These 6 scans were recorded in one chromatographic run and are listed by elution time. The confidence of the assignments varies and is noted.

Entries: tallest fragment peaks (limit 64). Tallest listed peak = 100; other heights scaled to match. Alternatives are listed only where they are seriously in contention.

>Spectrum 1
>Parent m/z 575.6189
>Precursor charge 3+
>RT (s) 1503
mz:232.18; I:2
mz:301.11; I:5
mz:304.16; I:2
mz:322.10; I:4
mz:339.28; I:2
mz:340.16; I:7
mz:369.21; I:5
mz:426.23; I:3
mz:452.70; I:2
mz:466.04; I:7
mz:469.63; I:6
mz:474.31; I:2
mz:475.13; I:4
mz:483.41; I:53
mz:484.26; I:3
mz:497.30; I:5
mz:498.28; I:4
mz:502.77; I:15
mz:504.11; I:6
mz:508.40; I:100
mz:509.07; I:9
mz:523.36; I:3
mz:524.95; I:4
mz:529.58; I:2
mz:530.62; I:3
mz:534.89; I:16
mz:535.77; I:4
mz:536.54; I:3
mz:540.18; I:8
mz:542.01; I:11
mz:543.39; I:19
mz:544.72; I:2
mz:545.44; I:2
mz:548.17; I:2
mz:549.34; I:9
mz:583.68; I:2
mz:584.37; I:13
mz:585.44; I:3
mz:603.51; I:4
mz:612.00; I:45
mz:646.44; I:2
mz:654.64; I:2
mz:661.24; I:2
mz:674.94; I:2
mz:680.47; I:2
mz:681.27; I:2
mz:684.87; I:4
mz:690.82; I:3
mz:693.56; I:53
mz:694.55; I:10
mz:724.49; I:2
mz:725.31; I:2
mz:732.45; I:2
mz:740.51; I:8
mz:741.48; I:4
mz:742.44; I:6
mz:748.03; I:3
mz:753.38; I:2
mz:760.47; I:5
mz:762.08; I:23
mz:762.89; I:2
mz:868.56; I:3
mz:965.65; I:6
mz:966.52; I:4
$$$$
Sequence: TTHYGSLPQK[+27.9949]SQHGR
Est. probability: 80%
Alternatives: TTHYGSLPQKS[+27.9949]QHGR (5%)
Source protein: Myelin basic protein (Mbp, P04370) | Taxon: Mus musculus | Observed mass: 1723.835 Da
Identified fragments (first sequence):
mz,ion
232.18,y2
340.16,b3
369.21,y3
483.41,y8++
497.30,y4
508.40,y13+++
540.18,y9++
542.01,y14+++
584.37,y5
585.44,y5 isotope
612.00,y11++
693.56,y12++
740.51,y6
741.48,y6 isotope
742.44,b7-H2O
760.47,b7
762.08,y13++
868.56,y7
965.65,y8
966.52,y8 isotope

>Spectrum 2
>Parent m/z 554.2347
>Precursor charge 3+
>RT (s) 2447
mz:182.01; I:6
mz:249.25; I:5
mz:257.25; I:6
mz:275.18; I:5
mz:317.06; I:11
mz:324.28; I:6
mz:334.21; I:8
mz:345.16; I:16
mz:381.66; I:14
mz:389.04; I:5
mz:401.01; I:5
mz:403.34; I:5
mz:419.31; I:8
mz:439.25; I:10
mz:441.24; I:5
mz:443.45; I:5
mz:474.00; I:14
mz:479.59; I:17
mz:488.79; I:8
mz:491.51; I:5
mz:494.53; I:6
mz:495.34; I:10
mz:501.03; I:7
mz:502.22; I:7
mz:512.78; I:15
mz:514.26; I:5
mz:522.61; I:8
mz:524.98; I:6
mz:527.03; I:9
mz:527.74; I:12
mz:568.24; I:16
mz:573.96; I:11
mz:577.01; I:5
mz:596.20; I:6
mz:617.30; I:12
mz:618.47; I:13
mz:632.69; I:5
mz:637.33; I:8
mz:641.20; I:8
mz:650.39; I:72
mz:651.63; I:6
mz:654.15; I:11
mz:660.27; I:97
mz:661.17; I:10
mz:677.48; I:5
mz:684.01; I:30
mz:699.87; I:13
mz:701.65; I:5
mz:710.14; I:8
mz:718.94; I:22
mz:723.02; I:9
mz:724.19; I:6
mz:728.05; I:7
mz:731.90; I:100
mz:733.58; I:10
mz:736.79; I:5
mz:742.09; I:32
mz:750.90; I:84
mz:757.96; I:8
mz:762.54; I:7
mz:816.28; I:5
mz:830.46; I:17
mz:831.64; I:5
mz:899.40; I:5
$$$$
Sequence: [+27.9949]-WYMQFDDDEKQK
Est. probability: 40%
Observed mass: 1659.682 Da
Identified fragments:
mz,ion
257.25,y2-H2O
275.18,y2
381.66,y6++
403.34,y3
439.25,y7++
512.78,y8++
514.26,y4-H2O
577.01,y9++
637.33,b4
757.96,b11++
762.54,y6
899.40,b6

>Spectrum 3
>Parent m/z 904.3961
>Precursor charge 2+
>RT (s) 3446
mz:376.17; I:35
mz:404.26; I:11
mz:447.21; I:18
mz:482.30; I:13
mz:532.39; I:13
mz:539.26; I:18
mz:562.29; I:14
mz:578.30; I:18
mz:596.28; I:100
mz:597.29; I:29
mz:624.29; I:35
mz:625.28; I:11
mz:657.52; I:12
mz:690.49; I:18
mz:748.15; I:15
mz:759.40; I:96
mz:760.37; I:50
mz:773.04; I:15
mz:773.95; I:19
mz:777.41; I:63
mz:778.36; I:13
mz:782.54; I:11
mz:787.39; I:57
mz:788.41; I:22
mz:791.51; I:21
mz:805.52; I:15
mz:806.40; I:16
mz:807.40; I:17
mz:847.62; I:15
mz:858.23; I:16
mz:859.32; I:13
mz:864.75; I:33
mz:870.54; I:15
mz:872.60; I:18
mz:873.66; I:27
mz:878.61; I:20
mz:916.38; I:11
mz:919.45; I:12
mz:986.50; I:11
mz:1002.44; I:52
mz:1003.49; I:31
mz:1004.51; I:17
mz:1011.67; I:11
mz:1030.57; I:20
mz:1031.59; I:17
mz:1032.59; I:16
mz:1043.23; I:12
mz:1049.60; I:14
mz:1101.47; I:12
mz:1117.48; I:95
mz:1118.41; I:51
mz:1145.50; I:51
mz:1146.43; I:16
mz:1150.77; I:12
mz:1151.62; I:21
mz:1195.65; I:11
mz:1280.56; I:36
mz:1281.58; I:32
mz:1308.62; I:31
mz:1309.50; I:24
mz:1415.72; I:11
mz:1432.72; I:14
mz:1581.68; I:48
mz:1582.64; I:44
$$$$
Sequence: no peptide assigned
Observed mass: 1806.778 Da

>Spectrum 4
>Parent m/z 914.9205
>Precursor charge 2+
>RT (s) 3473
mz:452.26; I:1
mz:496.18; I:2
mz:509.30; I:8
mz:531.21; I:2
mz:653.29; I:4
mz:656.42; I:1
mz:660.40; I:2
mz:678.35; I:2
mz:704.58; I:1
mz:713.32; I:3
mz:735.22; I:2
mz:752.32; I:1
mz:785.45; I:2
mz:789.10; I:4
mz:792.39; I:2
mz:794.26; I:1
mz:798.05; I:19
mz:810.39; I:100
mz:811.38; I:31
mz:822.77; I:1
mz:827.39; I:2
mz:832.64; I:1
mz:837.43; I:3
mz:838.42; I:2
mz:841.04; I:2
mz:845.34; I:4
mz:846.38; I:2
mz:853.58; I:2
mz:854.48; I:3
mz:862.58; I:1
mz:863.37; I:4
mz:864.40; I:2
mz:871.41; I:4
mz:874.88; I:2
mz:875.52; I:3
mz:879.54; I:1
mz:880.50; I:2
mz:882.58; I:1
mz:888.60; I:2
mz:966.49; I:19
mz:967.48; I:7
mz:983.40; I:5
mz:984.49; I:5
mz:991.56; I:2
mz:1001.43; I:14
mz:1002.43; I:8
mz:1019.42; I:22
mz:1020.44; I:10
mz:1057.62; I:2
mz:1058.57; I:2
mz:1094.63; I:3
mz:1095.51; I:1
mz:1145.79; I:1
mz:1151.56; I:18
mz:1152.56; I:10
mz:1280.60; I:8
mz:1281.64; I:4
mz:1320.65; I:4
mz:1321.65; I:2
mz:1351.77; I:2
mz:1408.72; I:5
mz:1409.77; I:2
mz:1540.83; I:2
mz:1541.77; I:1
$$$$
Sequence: FSWGAEGQK[+27.9949]PGFGYGGR
Est. probability: 90%
Formula: C84H113N23O24 | Precursor mass error: -3.5 ppm | Explained intensity: 78% | Observed mass: 1827.826 Da | Order taken from the database: F1-S2, G4-A5, G11-F12, G15-R17
Identified fragments:
mz,ion
452.26,y4
509.30,y5
660.40,b6-H2O
713.32,y7
798.05,y15++
810.39,y8
811.38,y8 isotope
845.34,b8-H2O
863.37,b8
864.40,b8 isotope
966.49,y9
967.48,y9 isotope
1001.43,b9-H2O
1019.42,b9
1020.44,b9 isotope
1094.63,y10
1095.51,y10 isotope
1151.56,y11
1152.56,y11 isotope
1280.60,y12
1281.64,y12 isotope
1320.65,b12
1321.65,b12 isotope
1408.72,y14
1409.77,y14 isotope
1540.83,b14
1541.77,b14 isotope

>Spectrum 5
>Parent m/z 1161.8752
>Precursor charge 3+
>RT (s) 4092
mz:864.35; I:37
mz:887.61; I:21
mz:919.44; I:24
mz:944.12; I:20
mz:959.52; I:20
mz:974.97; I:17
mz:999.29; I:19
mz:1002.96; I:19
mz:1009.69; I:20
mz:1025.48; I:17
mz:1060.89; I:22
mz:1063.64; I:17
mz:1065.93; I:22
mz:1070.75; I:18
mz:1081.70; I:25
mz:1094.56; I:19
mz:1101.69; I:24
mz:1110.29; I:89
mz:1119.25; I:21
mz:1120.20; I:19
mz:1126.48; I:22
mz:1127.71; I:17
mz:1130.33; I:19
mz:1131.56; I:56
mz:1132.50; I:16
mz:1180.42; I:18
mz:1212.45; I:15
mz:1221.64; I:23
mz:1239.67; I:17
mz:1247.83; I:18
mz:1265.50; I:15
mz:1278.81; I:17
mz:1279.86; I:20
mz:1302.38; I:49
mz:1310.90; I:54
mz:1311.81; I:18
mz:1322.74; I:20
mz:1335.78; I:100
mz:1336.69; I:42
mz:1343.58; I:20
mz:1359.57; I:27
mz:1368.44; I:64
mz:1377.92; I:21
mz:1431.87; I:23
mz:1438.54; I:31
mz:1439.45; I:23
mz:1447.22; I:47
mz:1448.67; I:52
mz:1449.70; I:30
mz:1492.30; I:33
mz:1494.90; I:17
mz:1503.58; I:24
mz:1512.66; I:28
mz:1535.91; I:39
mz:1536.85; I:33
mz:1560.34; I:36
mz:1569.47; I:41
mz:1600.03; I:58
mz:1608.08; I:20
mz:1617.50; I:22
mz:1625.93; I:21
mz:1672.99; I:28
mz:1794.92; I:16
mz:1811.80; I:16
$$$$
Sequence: [+27.9949]-KESESC[+57.0215]DC[+57.0215]LQGFQLTHSLGGGTGSGMGTLLISK
Est. probability: 30%
Alternatives: KES[+27.9949]ESC[+57.0215]DC[+57.0215]LQGFQLTHSLGGGTGSGMGTLLISK (20%); KESES[+27.9949]C[+57.0215]DC[+57.0215]LQGFQLTHSLGGGTGSGMGTLLISK (20%); K[+27.9949]ESESC[+57.0215]DC[+57.0215]LQGFQLTHSLGGGTGSGMGTLLISK (10%)
Observed mass: 3482.604 Da
Identified fragments (first sequence):
mz,ion
864.35,b7
887.61,y19++
919.44,y9
944.12,y20++
974.97,b16++
1009.69,b17-H2O++
1063.64,y11
1081.70,y22++
1094.56,b19-H2O++
1110.29,y23++
1221.64,y13
1239.67,b23++
1265.50,b10
1278.81,y14
1310.90,y26++
1322.74,b11
1335.78,y15
1336.69,y15 isotope
1368.44,y27++
1447.22,b28-H2O++
1448.67,y28++ or y16
1512.66,b29++
1535.91,y17
1536.85,y17 isotope
1560.34,b30-H2O++
1569.47,b30++
1600.03,y31++
1625.93,b31++
1672.99,y18
1811.80,b15

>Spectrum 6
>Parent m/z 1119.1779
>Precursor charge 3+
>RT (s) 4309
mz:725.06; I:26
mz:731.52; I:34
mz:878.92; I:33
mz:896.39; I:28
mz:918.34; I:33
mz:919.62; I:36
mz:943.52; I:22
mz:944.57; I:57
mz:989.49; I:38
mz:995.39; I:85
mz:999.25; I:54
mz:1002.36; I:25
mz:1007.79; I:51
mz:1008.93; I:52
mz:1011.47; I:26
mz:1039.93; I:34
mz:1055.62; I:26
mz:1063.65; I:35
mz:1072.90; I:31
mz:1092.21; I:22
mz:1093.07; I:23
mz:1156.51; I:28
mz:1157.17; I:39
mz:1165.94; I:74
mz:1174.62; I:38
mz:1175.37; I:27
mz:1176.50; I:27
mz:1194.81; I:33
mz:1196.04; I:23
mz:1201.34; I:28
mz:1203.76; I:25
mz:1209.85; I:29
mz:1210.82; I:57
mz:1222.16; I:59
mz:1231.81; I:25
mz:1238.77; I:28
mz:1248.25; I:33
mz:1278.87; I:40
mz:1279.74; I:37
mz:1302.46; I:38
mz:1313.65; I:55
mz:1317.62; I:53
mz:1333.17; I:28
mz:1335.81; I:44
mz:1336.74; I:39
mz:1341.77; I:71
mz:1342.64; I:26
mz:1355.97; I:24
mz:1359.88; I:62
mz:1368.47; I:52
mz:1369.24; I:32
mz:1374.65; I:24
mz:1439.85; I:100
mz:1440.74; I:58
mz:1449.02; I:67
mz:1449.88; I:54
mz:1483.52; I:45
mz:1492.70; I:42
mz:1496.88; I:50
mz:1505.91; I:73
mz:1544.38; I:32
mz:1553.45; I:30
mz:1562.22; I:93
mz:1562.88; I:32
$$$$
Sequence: [+27.9949]-ESESC[+57.0215]DC[+57.0215]LQGFQLTHSLGGGTGSGMGTLLISK
Est. probability: 15%
Alternatives: ESES[+27.9949]C[+57.0215]DC[+57.0215]LQGFQLTHSLGGGTGSGMGTLLISK (15%); ES[+27.9949]ESC[+57.0215]DC[+57.0215]LQGFQLTHSLGGGTGSGMGTLLISK (5%)
Observed mass: 3354.512 Da
Identified fragments (first sequence):
mz,ion
725.06,y16++
731.52,y7
896.39,b7
919.62,y9
1002.36,b17-H2O++
1063.65,y11
1176.50,b10-H2O
1203.76,y13-H2O
1238.77,b24-H2O++
1278.87,y14
1279.74,y14 isotope
1335.81,y15
1336.74,y15 isotope
1341.77,b26++ or b11
1368.47,y27++
1449.02,y16 or b28++

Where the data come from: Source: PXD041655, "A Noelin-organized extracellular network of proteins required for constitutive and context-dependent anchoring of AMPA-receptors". The study covers Mus musculus and Rattus norvegicus. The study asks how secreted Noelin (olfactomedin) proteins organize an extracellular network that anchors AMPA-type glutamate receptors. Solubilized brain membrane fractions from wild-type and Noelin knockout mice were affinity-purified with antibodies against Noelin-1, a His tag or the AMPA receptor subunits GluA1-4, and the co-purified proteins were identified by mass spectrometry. Sample conditions: method: Orbitrap Elite, nanoLC-MS/MS, CID top-10, positive; genotype: wild type; treatment: affinity purification with anti-GluA1-4 antibody mix. Peptides were generated by digestion with trypsin. Fragmentation by CID. Fragment masses are of low resolution, good to about 0.5 m/z.